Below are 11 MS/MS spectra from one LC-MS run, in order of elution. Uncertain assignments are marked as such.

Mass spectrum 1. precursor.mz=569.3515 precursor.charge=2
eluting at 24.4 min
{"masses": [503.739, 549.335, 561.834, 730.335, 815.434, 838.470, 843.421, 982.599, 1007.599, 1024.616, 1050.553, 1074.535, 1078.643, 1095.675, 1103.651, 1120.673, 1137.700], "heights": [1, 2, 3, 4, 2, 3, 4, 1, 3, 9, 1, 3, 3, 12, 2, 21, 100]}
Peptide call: no peptide assigned
Precursor neutral mass: 1136.688 Da

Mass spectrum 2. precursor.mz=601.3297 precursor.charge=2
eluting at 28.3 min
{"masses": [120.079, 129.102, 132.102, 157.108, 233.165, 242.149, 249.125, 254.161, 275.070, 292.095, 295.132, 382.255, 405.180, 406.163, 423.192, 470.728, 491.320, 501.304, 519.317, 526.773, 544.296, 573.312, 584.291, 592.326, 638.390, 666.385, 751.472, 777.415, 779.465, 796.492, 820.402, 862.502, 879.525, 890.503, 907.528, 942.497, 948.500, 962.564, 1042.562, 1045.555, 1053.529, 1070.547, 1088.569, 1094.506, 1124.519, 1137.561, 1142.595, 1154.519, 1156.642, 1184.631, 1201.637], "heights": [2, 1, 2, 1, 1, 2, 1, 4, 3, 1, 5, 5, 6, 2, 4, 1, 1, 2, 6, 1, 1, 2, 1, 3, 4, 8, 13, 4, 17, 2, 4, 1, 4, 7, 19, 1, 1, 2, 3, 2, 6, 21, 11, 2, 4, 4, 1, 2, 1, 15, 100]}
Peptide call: no peptide assigned
Precursor neutral mass: 1200.645 Da

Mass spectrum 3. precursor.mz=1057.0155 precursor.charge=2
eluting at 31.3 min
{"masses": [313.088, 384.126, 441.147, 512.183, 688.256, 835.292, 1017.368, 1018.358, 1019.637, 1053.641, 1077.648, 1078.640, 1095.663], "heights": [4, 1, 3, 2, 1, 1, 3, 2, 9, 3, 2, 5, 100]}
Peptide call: unidentified
Precursor neutral mass: 2112.016 Da

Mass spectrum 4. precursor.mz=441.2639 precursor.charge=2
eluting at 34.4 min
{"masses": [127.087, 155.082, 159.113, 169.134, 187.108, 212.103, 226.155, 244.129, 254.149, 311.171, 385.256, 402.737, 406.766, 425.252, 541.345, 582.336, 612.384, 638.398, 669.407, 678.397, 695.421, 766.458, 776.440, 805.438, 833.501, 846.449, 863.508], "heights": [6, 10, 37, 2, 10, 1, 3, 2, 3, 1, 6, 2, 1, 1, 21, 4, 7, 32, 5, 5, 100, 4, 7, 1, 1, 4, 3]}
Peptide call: SVGPVGPRL
Certainty: good, 95%
Alternative assignments: none in contention
Cleavages seen: 4 of 8
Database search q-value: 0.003
Protein match: Zinc finger protein 804A (ZNF804A, Q7Z570)
Precursor neutral mass: 880.513 Da
Fragment assignments: 127.087 -> internal GP-CO | 155.082 -> internal GP | 159.113 -> a2+ | 187.108 -> b2+ | 244.129 -> b3+ | 254.149 -> internal VGP | 311.171 -> internal GPVG | 385.256 -> y3+ | 425.252 -> y4-NH3+ | 541.345 -> y5+ | 638.398 -> y6+ | 678.397 -> y7-NH3+ | 695.421 -> y7+

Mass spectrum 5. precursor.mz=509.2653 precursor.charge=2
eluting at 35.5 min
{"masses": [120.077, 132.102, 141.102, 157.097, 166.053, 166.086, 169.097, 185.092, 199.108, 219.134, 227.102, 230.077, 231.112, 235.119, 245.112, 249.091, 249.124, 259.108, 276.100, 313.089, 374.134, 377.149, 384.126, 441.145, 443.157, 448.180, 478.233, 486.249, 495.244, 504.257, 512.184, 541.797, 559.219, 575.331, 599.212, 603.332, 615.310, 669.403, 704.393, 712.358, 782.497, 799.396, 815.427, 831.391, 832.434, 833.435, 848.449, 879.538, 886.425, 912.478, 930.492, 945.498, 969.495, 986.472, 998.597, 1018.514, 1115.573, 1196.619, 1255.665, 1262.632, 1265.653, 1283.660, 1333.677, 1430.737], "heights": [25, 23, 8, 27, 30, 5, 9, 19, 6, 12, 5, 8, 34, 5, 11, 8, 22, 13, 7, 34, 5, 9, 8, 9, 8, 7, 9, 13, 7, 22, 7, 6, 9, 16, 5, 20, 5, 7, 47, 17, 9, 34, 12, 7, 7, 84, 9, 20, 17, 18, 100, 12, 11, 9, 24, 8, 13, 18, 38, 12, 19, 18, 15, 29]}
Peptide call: SPETRLDSL
Certainty: good, 95%
Alternative assignments: none in contention
Cleavages seen: 5 of 8
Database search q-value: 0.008
Protein match: Nucleoporin Nup37 (NUP37, Q8NFH4)
Precursor neutral mass: 1016.516 Da
Fragment assignments: 132.102 -> y1+ | 157.097 -> a2+ | 185.092 -> b2+ | 219.134 -> y2+ | 704.393 -> y6+ | 712.358 -> internal PETRLD | 799.396 -> b7+ | 815.427 -> y7-H2O+ | 833.435 -> y7+ | 886.425 -> b8+ | 912.478 -> y8-H2O+ | 930.492 -> y8+

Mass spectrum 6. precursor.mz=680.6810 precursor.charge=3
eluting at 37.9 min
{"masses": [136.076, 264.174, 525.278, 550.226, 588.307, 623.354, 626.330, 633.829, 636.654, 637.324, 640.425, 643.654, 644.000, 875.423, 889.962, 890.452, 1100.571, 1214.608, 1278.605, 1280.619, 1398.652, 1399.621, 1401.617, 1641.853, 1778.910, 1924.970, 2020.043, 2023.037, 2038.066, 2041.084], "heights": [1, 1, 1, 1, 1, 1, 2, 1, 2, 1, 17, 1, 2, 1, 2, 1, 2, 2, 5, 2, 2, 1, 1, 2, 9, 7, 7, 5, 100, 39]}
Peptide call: KKNKEGSGDGGRAELNPWP
Certainty: tentative, 60%
Alternative assignments: none in contention
Precursor neutral mass: 2039.021 Da
Fragment assignments: 626.330 -> y5+ | 1214.608 -> b12+ | 1641.853 -> b16+ | 1924.970 -> b18+

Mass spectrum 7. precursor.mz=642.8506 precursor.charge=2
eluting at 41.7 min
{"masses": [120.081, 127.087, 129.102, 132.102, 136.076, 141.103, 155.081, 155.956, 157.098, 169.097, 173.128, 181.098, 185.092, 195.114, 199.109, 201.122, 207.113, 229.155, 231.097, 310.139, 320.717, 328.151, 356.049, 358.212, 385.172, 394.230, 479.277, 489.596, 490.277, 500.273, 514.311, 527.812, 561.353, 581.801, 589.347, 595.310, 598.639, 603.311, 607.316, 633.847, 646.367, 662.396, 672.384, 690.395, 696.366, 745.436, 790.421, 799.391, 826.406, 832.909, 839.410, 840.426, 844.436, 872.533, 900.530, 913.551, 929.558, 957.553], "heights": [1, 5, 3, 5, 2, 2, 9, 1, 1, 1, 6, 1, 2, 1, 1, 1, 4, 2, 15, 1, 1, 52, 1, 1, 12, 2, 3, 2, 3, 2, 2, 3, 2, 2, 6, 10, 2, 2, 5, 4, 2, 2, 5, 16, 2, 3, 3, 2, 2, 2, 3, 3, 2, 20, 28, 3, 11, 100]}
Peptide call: VYRAVTPLGPPD
Certainty: good, 95%
Alternative assignments: none in contention
Cleavages seen: 7 of 11
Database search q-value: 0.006
Protein match: HLA class II histocompatibility antigen, DQ beta 1 chain (HLA-DQB1, P01920)
Precursor neutral mass: 1283.687 Da
Fragment assignments: 127.087 -> internal GP-CO | 136.076 -> immonium Y | 155.081 -> internal GP | 173.128 -> internal VT-CO | 181.098 -> internal TP-H2O | 195.114 -> internal PP | 199.109 -> internal TP | 201.122 -> internal VT | 231.097 -> y2+ | 310.139 -> y3-H2O+ | 328.151 -> y3+ | 385.172 -> y4+ | 394.230 -> b7++ | 479.277 -> b9++ | 490.277 -> b4+ | 527.812 -> b10++ | 561.353 -> a5+ | 589.347 -> b5+ | 595.310 -> y6+ | 633.847 -> p-H2O++ | 662.396 -> a6+ | 672.384 -> b6-H2O+ | 690.395 -> b6+ | 696.366 -> y7+ | 872.533 -> a8+ | 900.530 -> b8+ | 929.558 -> a9+ | 957.553 -> b9+

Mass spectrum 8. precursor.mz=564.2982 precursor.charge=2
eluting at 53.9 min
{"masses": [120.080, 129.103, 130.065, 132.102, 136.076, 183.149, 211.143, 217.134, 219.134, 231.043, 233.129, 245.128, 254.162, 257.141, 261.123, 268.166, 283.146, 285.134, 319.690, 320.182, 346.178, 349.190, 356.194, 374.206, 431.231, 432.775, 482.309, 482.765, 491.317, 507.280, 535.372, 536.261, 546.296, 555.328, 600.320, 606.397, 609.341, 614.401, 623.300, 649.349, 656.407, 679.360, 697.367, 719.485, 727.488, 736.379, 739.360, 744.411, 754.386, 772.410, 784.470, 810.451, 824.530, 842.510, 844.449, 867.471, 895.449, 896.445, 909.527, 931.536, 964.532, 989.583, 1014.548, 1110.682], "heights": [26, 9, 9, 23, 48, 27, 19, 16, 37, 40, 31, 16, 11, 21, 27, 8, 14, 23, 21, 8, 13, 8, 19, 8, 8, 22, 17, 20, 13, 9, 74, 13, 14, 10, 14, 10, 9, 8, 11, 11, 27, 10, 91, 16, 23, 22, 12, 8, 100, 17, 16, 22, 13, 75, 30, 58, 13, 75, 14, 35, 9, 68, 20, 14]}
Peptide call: none found
Precursor neutral mass: 1126.582 Da

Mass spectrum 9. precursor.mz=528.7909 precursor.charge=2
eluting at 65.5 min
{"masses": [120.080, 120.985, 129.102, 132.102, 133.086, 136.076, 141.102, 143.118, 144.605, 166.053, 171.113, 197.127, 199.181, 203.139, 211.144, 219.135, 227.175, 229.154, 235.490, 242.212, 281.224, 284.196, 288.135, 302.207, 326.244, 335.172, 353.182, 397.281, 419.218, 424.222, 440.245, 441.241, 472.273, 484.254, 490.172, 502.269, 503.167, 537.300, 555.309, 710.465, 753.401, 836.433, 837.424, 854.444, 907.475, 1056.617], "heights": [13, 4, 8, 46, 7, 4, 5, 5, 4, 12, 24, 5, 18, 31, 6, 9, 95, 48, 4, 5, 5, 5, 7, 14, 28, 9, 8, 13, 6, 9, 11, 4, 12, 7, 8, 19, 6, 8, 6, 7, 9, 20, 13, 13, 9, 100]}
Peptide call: no confident match
Precursor neutral mass: 1055.567 Da

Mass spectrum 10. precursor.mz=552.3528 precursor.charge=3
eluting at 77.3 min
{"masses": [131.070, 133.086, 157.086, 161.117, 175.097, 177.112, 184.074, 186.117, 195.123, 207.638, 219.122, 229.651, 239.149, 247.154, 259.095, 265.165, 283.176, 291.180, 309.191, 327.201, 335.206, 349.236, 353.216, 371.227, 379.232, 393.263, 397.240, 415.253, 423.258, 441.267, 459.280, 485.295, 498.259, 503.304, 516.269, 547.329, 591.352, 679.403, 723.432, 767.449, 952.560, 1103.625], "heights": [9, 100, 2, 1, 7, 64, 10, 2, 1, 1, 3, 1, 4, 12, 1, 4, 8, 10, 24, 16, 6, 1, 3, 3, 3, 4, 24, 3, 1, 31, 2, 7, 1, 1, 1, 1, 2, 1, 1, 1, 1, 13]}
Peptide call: no reliable match
Precursor neutral mass: 1654.037 Da

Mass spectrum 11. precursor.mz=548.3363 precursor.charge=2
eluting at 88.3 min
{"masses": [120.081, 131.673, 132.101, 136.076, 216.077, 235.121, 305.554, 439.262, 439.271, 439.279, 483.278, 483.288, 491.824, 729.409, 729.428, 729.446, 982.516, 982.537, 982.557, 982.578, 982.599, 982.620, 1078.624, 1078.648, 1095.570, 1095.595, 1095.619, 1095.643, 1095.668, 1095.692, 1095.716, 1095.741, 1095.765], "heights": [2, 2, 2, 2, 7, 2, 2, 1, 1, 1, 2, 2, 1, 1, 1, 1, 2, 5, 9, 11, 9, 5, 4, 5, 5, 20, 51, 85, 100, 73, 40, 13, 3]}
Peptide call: unidentified
Precursor neutral mass: 1094.658 Da

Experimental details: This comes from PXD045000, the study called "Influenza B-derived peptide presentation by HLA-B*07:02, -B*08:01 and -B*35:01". The sample was sourced from Homo sapiens. Sample conditions: strain: C1R.B*07:02; material: B-lymphoblastoid cells; genotype: transfected with HLA-B*07:02; treatment: uninfected; extract: HLA class I peptides immunopurified with W6/32 antibody; fraction: pool 5. Digestion: none; peptides measured without protease treatment. Acquisition instrument: Q Exactive.